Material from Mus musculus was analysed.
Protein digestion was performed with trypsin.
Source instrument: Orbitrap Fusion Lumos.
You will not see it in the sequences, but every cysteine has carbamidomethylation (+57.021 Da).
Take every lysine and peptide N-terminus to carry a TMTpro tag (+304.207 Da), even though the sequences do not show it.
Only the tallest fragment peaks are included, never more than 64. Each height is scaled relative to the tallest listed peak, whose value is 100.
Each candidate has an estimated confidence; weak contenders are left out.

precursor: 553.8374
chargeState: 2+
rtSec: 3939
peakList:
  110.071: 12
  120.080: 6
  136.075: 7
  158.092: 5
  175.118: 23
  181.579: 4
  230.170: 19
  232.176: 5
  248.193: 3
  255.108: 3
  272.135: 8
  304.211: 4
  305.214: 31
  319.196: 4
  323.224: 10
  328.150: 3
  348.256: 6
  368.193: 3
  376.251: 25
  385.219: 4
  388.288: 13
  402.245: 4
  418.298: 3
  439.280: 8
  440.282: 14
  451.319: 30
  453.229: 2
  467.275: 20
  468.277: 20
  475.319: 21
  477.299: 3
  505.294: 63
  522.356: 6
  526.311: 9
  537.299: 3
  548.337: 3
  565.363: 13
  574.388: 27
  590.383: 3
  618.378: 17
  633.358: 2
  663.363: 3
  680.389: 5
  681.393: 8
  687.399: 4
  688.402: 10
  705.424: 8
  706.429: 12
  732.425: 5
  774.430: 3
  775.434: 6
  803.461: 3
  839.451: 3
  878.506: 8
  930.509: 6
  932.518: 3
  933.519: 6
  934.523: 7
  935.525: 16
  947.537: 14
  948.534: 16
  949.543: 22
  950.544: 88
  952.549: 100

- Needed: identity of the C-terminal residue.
  Arginine, i.e. R.

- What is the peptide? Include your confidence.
  AVVMLNR (prob. 90%)

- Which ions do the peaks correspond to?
  158.092 -> y1-17; 175.118 -> y1; 272.135 -> y2-17; 305.214 -> tag ion; 348.256 -> a1; 376.251 -> b1; 385.219 -> y3-17; 402.245 -> y3; 475.319 -> b2; 574.388 -> b3; 705.424 -> b4

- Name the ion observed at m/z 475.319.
  That peak, m/z 475.319, is b2: the first 2 residues (AV), charge 1+.

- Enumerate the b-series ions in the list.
  b1, b2, b3 and b4.

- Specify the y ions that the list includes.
  y1 and y3.